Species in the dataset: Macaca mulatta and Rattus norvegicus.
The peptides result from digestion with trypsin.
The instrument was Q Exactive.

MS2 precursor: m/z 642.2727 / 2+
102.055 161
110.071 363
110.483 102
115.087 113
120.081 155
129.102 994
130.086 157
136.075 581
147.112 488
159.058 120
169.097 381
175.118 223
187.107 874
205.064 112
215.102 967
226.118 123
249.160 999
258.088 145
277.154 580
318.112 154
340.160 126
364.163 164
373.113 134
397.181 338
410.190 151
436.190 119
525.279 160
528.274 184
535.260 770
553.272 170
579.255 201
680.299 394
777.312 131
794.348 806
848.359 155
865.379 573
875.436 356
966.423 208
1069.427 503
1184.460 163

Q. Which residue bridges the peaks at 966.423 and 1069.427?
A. The residue mass of cysteine (C) is 103.009, which matches the gap of 103.004.

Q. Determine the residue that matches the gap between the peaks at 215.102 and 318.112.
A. The residue mass of cysteine (C) is 103.009, which matches the gap of 103.010.

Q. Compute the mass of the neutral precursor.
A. 1282.531 Da. Working: subtract the proton mass 1.00728 from the m/z, then multiply by 2.

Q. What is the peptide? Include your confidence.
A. VDCTANTNTCNK
Match confidence: confident, 99%

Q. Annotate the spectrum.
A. 129.102: y1-H2O+, 215.102: b2+, 187.107: a2+, 794.348: y7+, 865.379: y8+, 1069.427: y10+, 147.112: y1+, 680.299: y6+, 966.423: y9+, 579.255: y5+, 364.163: y3+, 1184.460: y11+, 130.086: y1-NH3+, 848.359: y8-NH3+, 318.112: b3+, 777.312: y7-NH3+, 205.064: internal CT